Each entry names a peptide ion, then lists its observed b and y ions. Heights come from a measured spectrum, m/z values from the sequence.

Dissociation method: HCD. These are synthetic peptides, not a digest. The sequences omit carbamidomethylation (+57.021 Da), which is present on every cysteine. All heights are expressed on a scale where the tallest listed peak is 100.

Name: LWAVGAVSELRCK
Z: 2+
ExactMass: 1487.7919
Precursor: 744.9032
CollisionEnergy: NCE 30
mz: [1019.530, 371.208, 1189.636, 300.171, 792.403, 1118.599, 595.322, 891.472, 688.361, 962.509, 559.803, 576.329, 598.335, 510.269, 705.371, 470.276, 307.143, 463.245, 527.298, 147.113, 697.403, 1182.663]
int: [100, 69, 58, 57, 37, 33, 32, 28, 26, 18, 17, 11, 10, 7, 7, 6, 5, 5, 4, 3, 3, 3]
assignment: ["y9", "b3", "y11", "b2", "y6", "y10", "y11 2+", "y7", "y12 2+", "y8", "y10 2+", "y4", "b6", "y9 2+", "y5", "b4", "y2", "y3", "b5", "y1", "b7", "b11"]

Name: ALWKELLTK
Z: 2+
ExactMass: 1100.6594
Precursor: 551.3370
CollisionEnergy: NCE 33
mz: [917.545, 731.466, 459.276, 147.113, 603.371, 248.160, 515.818, 185.128, 474.329, 741.429, 854.513, 628.345, 361.245, 371.218, 499.303, 366.237, 427.760, 478.284]
int: [100, 95, 80, 65, 65, 51, 33, 28, 23, 23, 17, 16, 15, 5, 4, 2, 2, 2]
assignment: ["y7", "y6", "y7 2+", "y1", "y5", "y2", "y8 2+", "b2", "y4", "b6", "b7", "b5", "y3", "b6 2+", "b4", "y6 2+", "b7 2+", "b8 2+"]

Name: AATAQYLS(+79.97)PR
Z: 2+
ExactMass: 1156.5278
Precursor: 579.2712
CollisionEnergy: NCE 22
mz: [715.317, 508.234, 272.172, 439.170, 914.413, 843.376, 552.254, 244.129, 1015.461, 443.225, 422.192, 606.288, 315.166, 719.372, 143.081, 457.710, 543.753]
int: [100, 79, 73, 72, 57, 49, 48, 39, 31, 26, 23, 22, 21, 21, 20, 11, 8]
assignment: ["y5", "y8 2+", "y2", "y3", "y7", "y6", "y4", "b3", "y8", "b5", "y6 2+", "b6", "b4", "b7", "b2", "y7 2+", "y9 2+"]

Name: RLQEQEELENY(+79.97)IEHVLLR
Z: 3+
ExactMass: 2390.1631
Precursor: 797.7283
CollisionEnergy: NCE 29
mz: [913.437, 756.822, 766.457, 618.810, 637.414, 1026.521, 1155.564, 879.541, 401.287, 946.415, 175.119, 500.355, 739.874, 784.395, 319.211, 995.949, 1236.614, 288.203, 683.332, 655.352, 1122.571, 1052.491, 440.274, 457.222, 527.294, 561.789, 1109.033, 383.732, 398.251, 1512.637, 578.286, 804.395, 1269.607, 932.946, 635.307, 1754.763, 392.701, 1365.656, 513.764, 270.192, 868.916, 1478.740, 1625.721]
int: [100, 99, 95, 85, 66, 66, 62, 61, 57, 43, 41, 40, 40, 40, 39, 39, 35, 28, 27, 26, 24, 23, 21, 21, 19, 16, 16, 14, 14, 14, 13, 13, 13, 12, 11, 9, 8, 8, 5, 3, 3, 3, 3]
assignment: ["b7", "b11 2+", "y6", "y9 2+", "y5", "b8", "b9", "y7", "y3", "b14 2+", "y1", "y4", "y11 2+", "b6", "y5 2+", "b15 2+", "y9", "y2", "y10 2+", "b5", "y8", "b16 2+", "y7 2+", "b7 2+", "b4", "y8 2+", "b17 2+", "y6 2+", "b3", "b11", "b9 2+", "y12 2+", "b10", "y14 2+", "b10 2+", "b13", "b6 2+", "y10", "b8 2+", "b2", "y13 2+", "y11", "b12"]

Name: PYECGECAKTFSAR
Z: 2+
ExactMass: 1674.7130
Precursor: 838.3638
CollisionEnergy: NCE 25
mz: [708.306, 789.837, 1286.562, 1126.531, 581.304, 643.784, 390.166, 1415.604, 940.467, 261.123, 480.257, 550.197, 709.399, 736.261, 1095.423, 1069.510, 780.436, 333.188, 175.119, 967.328, 1501.609, 1196.471, 896.291]
int: [100, 75, 55, 41, 38, 37, 35, 35, 34, 30, 23, 23, 21, 19, 17, 16, 15, 13, 12, 12, 11, 8, 6]
assignment: ["y12 2+", "y13 2+", "y11", "y10", "y5", "y11 2+", "b3", "y12", "y8", "b2", "y4", "b4", "y6", "b6", "b9", "y9", "y7", "y3", "y1", "b8", "b13", "b10", "b7"]

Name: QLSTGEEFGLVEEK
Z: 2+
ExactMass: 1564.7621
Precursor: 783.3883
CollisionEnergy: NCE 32
mz: [1324.627, 674.372, 1136.547, 821.440, 504.266, 950.483, 405.198, 242.150, 276.155, 1237.595, 147.113, 1079.526, 329.182, 617.350, 1437.711, 430.230, 619.301, 745.336, 487.251]
int: [100, 80, 75, 65, 62, 53, 51, 48, 45, 39, 27, 24, 19, 17, 6, 2, 2, 2, 1]
assignment: ["y12", "y6", "y10", "y7", "y4", "y8", "y3", "b2", "y2", "y11", "y1", "y9", "b3", "y5", "y13", "b4", "y11 2+", "b7", "b5"]

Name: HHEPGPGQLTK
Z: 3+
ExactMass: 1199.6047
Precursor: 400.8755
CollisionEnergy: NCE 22
mz: [322.192, 279.625, 643.377, 558.242, 251.114, 399.229, 404.168, 546.325, 275.125, 700.399, 420.691, 328.151, 147.113, 248.160, 356.662, 361.245, 202.587, 477.233, 489.303, 527.757, 797.452, 350.703, 463.751, 712.316, 840.375]
int: [100, 75, 66, 58, 48, 48, 39, 35, 24, 18, 14, 10, 8, 7, 7, 7, 6, 6, 6, 6, 6, 4, 1, 1, 1]
assignment: ["y6 2+", "b5 2+", "y6", "b5", "b4 2+", "y8 2+", "b3", "y5", "b2", "y7", "b8 2+", "b6 2+", "y1", "y2", "b7 2+", "y3", "b3 2+", "b9 2+", "y4", "b10 2+", "y8", "y7 2+", "y9 2+", "b7", "b8"]

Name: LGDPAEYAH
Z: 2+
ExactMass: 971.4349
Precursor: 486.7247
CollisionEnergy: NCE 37
mz: [156.077, 227.114, 687.310, 344.158, 590.257, 171.113, 390.177, 286.140, 519.220, 859.358, 802.337]
int: [100, 27, 15, 13, 13, 11, 10, 7, 5, 3, 1]
assignment: ["y1", "y2", "y6", "y6 2+", "y5", "b2", "y3", "b3", "y4", "y8", "y7"]

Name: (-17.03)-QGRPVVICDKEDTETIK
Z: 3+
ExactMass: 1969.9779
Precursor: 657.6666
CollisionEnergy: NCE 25
mz: [620.352, 733.436, 835.404, 147.113, 690.832, 1008.493, 482.253, 856.401, 619.782, 805.878, 361.245, 591.335, 633.319, 912.943, 521.283, 706.362, 676.324, 893.466, 260.197, 823.919, 1078.526, 1238.557, 325.162, 539.767, 963.499, 725.858, 1136.588, 367.221]
int: [100, 88, 65, 64, 63, 62, 49, 40, 38, 34, 31, 30, 30, 27, 25, 25, 23, 22, 21, 21, 20, 20, 19, 17, 16, 9, 9, 8]
assignment: ["b6", "b7", "y7", "y1", "b12 2+", "b9", "y8 2+", "b15 2+", "y10 2+", "b14 2+", "y3", "y5", "b11 2+", "b16 2+", "b5", "y6", "y11 2+", "b8", "y2", "y14 2+", "y9", "y10", "b3", "y9 2+", "y8", "y12 2+", "b10", "b7 2+"]

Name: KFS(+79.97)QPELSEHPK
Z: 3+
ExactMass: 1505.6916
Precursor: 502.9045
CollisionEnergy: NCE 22
mz: [597.299, 710.383, 797.323, 571.228, 468.743, 355.695, 244.166, 399.165, 510.267, 632.274, 276.171, 299.153, 334.644, 839.426, 381.224, 910.407, 499.223, 689.806, 147.113, 455.707, 616.271, 1126.482, 443.169, 532.772, 668.280, 680.800, 936.479]
int: [100, 80, 49, 38, 30, 24, 21, 20, 16, 16, 15, 13, 7, 6, 5, 5, 3, 3, 2, 2, 2, 2, 1, 1, 1, 1, 1]
assignment: ["y5", "y6", "b6", "b4", "y8 2+", "y6 2+", "y2", "b6 2+", "y4", "b10 2+", "b2", "y5 2+", "b5 2+", "y7", "y3", "b7", "b8 2+", "y11 2+", "y1", "b7 2+", "y10 2+", "b9", "b3", "y9 2+", "b5", "b11 2+", "y8"]

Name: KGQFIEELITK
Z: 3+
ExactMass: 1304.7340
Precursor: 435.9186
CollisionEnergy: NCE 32
mz: [461.251, 248.160, 732.414, 361.245, 147.113, 474.329, 603.371, 314.182, 574.335, 186.124, 703.377, 832.420, 237.668]
int: [100, 73, 48, 36, 30, 27, 25, 23, 23, 11, 9, 7, 1]
assignment: ["b4", "y2", "y6", "y3", "y1", "y4", "y5", "b3", "b5", "b2", "b6", "b7", "y4 2+"]